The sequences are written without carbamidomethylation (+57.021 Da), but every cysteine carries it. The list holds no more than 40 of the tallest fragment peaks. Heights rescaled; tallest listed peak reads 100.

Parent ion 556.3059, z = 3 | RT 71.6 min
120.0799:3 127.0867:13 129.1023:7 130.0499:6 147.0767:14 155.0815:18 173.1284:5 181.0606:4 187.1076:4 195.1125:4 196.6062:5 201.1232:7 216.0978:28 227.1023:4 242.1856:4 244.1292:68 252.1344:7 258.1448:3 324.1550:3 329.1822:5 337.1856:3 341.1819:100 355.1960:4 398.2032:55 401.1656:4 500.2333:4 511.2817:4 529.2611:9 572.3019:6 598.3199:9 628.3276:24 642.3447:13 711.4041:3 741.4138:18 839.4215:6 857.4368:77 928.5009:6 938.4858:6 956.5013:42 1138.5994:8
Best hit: SQLKDGLDVLSLGPPQ (0.99)
Formula: C73H123N19O25
Error: +1.3 ppm
Explained intensity: 82%
Bonds covered: 10 of 15
Protein's organism: Sordaria macrospora
Residues whose order the peaks leave open: S1-Q2, K4-D5, G6-D8, S11-L12
Ions assigned: internal-GP-CO 127.0867, y1-NH3 130.0499, y1 147.0767, internal-GP 155.0815, internal-LS-CO 173.1284, internal-PP 195.1125, internal-LS 201.1232, b2 216.0978, y2-NH3 227.1023, internal-LK 242.1856, y2 244.1292, internal-GPP 252.1344, internal-SLG 258.1448, y3-NH3 324.1550, b3 329.1822, y3 341.1819, internal-SLGP 355.1960, y4 398.2032, internal-DGLD 401.1656, b5 572.3019, y6 598.3199, y7 711.4041, b8-H2O 839.4215, b8 857.4368, b9-H2O 938.4858, b9 956.5013

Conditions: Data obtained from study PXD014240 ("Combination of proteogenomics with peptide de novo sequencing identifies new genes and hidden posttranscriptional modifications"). The sample material stems from Sordaria macrospora. Sample details: strain: R19027 (wild type); genotype: wild type; genome: PRJNA391581; material: mycelium; time: 7 days; medium: BMM liquid medium; method: trypsin digestion, pH 8. The proteins were cleaved with trypsin.